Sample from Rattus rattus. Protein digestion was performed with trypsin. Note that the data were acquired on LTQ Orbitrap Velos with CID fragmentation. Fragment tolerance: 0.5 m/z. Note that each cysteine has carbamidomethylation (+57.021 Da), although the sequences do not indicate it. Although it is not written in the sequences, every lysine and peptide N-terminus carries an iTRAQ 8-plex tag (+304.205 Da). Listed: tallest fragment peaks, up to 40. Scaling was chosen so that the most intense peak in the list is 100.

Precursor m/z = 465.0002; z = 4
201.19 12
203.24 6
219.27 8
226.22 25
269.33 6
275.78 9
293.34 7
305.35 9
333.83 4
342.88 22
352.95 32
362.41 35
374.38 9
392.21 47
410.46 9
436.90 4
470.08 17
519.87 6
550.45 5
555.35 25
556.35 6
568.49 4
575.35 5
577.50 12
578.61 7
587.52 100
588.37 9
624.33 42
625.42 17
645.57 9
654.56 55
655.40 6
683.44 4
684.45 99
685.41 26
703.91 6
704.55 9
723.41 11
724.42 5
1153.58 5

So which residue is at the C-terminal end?
Lysine, written K.

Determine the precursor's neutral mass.
The value is 1855.972 Da, the product of (m/z − 1.00728) and 4.

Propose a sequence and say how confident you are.
1. SYEPQEDPGVK - near certain, 99%

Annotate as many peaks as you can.
m/z 226.22: y1²⁺
m/z 550.45: y2
m/z 275.78: y2²⁺
m/z 704.55: y4
m/z 352.95: y4²⁺
m/z 410.46: y5²⁺
m/z 587.52: y8²⁺
m/z 392.21: b1
m/z 555.35: b2
m/z 684.45: b3
m/z 342.88: b3²⁺
m/z 519.87: b6²⁺
m/z 1153.58: b7
m/z 577.50: b7²⁺
m/z 654.56: b9²⁺
m/z 703.91: b10²⁺
m/z 568.49: b7-H2O²⁺
m/z 645.57: b9-H2O²⁺
m/z 556.35: b2 13C
m/z 685.41: b3 13C

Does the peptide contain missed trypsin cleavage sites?
No missed cleavages.